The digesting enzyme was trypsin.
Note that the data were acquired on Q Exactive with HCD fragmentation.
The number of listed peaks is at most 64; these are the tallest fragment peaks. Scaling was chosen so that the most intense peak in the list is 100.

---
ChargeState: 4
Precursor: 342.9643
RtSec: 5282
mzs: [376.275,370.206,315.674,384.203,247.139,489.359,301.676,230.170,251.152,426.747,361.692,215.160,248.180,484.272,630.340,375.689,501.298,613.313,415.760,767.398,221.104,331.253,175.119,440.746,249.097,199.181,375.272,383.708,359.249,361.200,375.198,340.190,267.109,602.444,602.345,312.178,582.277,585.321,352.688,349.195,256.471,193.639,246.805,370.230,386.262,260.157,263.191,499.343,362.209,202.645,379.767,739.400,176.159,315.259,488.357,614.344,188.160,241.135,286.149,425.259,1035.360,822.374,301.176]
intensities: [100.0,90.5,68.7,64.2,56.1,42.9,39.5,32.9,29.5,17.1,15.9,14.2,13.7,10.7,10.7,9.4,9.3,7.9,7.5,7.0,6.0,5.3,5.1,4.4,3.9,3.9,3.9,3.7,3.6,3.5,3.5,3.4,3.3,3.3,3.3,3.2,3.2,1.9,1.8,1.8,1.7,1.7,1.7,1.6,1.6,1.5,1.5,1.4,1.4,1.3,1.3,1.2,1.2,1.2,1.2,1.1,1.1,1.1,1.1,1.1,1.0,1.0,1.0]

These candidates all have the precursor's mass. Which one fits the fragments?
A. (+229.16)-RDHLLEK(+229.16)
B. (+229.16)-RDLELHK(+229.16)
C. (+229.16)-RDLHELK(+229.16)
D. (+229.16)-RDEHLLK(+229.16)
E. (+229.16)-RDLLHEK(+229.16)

Which one? D, (+229.16)-RDEHLLK(+229.16).

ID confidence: 0.99
Peak assignments: 376.275 (y1), 489.359 (y2), 602.444 (y3), 193.639 (b1^2), 501.298 (b2), 251.152 (b2^2), 630.340 (b3), 315.674 (b3^2), 767.398 (b4), 384.203 (b4^2), 256.471 (b4^3), 440.746 (b5^2), 359.249 (y1-NH3), 484.272 (b2-NH3), 613.313 (b3-NH3), 375.198 (b4-H2O^2), 375.689 (b4-NH3^2), 602.345 (a3), 739.400 (a4), 249.097 (int EH-H2O), 267.109 (int EH), 230.170 (whole tag)